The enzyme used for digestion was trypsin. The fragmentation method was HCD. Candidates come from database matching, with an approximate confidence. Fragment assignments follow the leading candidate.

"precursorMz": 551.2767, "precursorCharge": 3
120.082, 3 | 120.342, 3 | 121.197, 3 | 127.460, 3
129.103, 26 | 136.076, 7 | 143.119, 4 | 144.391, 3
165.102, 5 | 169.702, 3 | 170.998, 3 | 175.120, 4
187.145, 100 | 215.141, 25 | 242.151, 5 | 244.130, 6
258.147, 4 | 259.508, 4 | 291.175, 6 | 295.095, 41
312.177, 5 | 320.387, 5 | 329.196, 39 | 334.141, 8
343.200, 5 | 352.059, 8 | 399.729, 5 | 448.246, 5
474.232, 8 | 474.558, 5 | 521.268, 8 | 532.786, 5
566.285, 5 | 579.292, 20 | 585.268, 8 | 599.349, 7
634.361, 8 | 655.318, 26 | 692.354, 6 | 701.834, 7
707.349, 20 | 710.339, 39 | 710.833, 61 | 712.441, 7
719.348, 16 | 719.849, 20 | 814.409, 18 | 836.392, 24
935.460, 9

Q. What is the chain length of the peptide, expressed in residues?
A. Residue count: 14.

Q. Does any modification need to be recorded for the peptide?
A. No reportable modification.

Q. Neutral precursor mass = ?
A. First m/z − 1.00728, then × 3: 1650.808 Da.

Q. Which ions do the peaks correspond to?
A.
m/z 175.120: y1 +R
m/z 329.196: y3 +PG
m/z 165.102: y3++
m/z 579.292: y5 +SY
m/z 707.349: y6 +Q
m/z 836.392: y7 +E
m/z 935.460: y8 +V
m/z 655.318: y11++ +MDK
m/z 719.348: y12++ +Q
m/z 215.141: b2 +TL
m/z 343.200: b3 +Q
m/z 710.339: y12-H2O++
m/z 701.834: b12-H2O++
m/z 187.145: a2
m/z 242.151: int(LQ)
m/z 244.130: int(DK)
m/z 136.076: immonium Y
m/z 719.849: y12++ iso1

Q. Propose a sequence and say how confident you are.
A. TLQMDKVEQSYPGR
Certainty: 99%
Next best: n/a

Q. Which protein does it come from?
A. Cell migration-inducing and hyaluronan-binding protein (CEMIP, Q8WUJ3), residues 1113 to 1126.

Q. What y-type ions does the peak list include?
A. y1, y3, y5, y6, y7, y8, y11 and y12.

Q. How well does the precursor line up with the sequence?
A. Error in ppm: +2.9 (calculated m/z 551.2751).

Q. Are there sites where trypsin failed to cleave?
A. Total missed: 1 (after K6).